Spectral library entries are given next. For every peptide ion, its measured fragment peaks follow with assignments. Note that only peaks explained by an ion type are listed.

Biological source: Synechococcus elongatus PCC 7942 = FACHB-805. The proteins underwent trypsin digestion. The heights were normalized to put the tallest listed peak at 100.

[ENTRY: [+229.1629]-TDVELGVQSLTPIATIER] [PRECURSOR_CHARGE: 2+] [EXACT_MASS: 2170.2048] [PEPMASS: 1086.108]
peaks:
112.09	10 = immonium R-NH3
158.09	11 = y1-NH3
175.12	93 = y1
183.15	12 = PI-CO internal
211.14	8 = PI internal
230.17	100 = whole tag
303.22	11 = a1
331.22	18 = b1
383.23	8 = TPIA internal
446.24	97 = b2
517.32	9 = a3
545.31	24 = b3
646.36	18 = a4
674.36	59 = b4
787.44	28 = b5
799.47	24 = y7
844.46	37 = b6
943.53	20 = b7
1071.59	13 = b8
1077.61	16 = precursor-NH3^2
1100.63	11 = y10
1158.62	8 = b9
1228.69	12 = y11
1229.69	13 = y11 M+1
1372.75	11 = b11
1373.76	11 = b11 M+1
1384.78	19 = y13
1385.78	29 = y13 M+1
1497.86	14 = y14
1626.91	9 = y15
1627.91	15 = y15 M+1
1725.98	13 = y16
1726.98	23 = y16 M+1
Assignment confidence: near certain, 99%

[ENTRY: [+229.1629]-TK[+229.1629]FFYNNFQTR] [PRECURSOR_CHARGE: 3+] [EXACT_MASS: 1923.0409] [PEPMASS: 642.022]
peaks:
112.09	11 = immonium R-NH3
120.08	53 = immonium F
136.08	24 = immonium Y
158.09	22 = y1-NH3
175.12	64 = y1
229.09	6 = NN internal
230.17	100 = whole tag
259.14	11 = y2-NH3
276.17	8 = y2
303.22	8 = a1
331.22	16 = b1
344.74	16 = b2^2
404.23	8 = y3
418.28	19 = b3^2
491.81	33 = b4^2
551.29	12 = y4
573.34	21 = b5^2
630.36	45 = b6^2
636.35	14 = precursor-NH3^3
665.34	11 = y5
687.38	48 = b7^2
760.92	8 = b8^2
762.35	6 = y6-NH3
779.38	21 = y6
797.42	8 = y10^2
797.92	9 = y10^2 M+1
942.44	28 = y7
1089.51	18 = y8
1236.58	14 = y9
Assignment confidence: near certain, 99%

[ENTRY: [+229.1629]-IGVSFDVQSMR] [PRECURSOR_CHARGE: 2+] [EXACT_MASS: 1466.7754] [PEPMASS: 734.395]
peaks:
112.09	8 = immonium R-NH3
120.08	15 = immonium F
158.09	14 = y1-NH3
175.12	50 = y1
228.13	4 = VQ internal
230.17	100 = whole tag
289.13	6 = y2-NH3
306.16	5 = y2
315.26	23 = a1
343.25	21 = b1
350.13	9 = SFD internal
376.16	6 = y3-NH3
393.19	6 = y3
400.28	20 = b2
471.35	10 = a3
499.34	17 = b3
504.22	4 = y4-NH3
521.25	4 = y4
586.38	12 = b4
620.32	59 = y5
848.47	55 = b6
882.41	4 = y7
947.54	11 = b7
969.45	10 = y8
1068.51	6 = y9
1075.60	6 = b8
1125.54	31 = y10
Assignment confidence: near certain, 99%